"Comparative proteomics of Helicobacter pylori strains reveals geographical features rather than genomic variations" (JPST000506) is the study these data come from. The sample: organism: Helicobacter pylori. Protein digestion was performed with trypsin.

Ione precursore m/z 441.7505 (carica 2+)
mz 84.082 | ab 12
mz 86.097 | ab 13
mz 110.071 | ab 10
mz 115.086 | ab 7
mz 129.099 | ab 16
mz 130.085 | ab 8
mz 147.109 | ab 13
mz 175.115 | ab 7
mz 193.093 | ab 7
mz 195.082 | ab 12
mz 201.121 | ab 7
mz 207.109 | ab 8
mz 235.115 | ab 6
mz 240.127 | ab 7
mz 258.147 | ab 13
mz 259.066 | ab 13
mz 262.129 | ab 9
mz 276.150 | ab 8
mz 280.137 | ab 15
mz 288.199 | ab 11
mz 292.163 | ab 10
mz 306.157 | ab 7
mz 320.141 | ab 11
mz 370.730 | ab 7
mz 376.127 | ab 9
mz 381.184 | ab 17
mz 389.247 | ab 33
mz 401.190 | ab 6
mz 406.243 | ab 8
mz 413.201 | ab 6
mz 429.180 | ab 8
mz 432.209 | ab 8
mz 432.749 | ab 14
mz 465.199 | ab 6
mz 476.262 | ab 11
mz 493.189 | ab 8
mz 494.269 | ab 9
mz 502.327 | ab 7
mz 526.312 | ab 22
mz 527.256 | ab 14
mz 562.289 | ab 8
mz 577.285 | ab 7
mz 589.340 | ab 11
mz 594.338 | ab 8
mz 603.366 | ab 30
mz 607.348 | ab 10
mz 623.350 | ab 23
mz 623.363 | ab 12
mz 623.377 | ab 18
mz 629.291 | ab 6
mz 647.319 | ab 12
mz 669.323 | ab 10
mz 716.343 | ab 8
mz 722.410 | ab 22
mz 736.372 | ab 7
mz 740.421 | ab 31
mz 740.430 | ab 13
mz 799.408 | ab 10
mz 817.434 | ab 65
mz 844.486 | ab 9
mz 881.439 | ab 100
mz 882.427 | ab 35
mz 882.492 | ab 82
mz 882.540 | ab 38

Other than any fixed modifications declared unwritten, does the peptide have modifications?
No, none.

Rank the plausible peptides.
AAHTLLEK, confident, 99%

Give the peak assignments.
86.097: Imm-L/I; 110.071: Imm-H; 115.086: a(2); 130.085: y(1)-NH3; 147.109: y(1); 258.147: y(2)-H2O; 262.129: b(3)-H2O; 276.150: y(2); 280.137: b(3); 381.184: b(4); 389.247: y(3); 406.243: y(7)++; 432.749: prec-H2O++; 476.262: b(5)-H2O; 494.269: b(5); 502.327: y(4); 589.340: b(6)-H2O; 603.366: y(5); 607.348: b(6); 722.410: y(6)-H2O; 740.430: y(6); 882.492: prec

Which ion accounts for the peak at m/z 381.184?
The ion b(4) gives the peak at m/z 381.184; it corresponds to the first 4 residues (AAHT), charge 1+.

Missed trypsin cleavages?
No site was missed.

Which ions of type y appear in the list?
y1, y2, y3, y4, y5, y6 and y7.

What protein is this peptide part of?
lipopolysaccharide heptosyltransferase II (B0X41_06415, A0AB36KF14, Helicobacter pylori), residues 341 to 348 (shared; other genes: 7).